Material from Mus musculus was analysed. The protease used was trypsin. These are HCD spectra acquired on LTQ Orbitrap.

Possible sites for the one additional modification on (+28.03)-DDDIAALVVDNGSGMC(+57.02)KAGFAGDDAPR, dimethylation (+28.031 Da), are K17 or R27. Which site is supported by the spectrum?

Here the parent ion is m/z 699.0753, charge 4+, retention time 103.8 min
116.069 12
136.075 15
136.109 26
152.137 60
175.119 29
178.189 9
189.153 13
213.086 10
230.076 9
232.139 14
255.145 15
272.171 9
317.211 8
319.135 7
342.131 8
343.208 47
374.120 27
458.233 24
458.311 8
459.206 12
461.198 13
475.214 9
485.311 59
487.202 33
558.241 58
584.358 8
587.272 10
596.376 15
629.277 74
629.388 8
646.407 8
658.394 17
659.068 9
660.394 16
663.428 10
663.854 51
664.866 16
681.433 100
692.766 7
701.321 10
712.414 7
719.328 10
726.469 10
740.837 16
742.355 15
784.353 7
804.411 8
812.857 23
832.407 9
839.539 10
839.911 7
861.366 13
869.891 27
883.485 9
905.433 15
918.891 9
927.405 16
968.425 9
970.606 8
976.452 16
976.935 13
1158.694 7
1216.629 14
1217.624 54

The evidence from y1 at 175.119, y3 at 343.208 and y4 at 458.233 fits K17 and not R27. The modified site is K17, giving (+28.03)-DDDIAALVVDNGSGMC(+57.02)K(+28.03)AGFAGDDAPR.

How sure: 90%
Interpreted peaks: 116.07 [a1], 175.12 [y1], 230.08 [int. DN], 255.15 [y2-17], 272.17 [y2], 343.21 [y3], 374.12 [b3], 458.23 [y4], 459.21 [a4], 475.21 [y13^3+], 487.20 [b4], 558.24 [b5], 629.28 [b6], 701.32 [y7], 740.84 [y14^2+], 742.36 [b7], 784.35 [y15^2+], 812.86 [y16^2+], 861.37 [y17-17^2+], 869.89 [y17^2+], 918.89 [y18-17^2+], 927.41 [y18^2+], 968.43 [y19-17^2+], 976.45 [y10], 976.94 [y19^2+]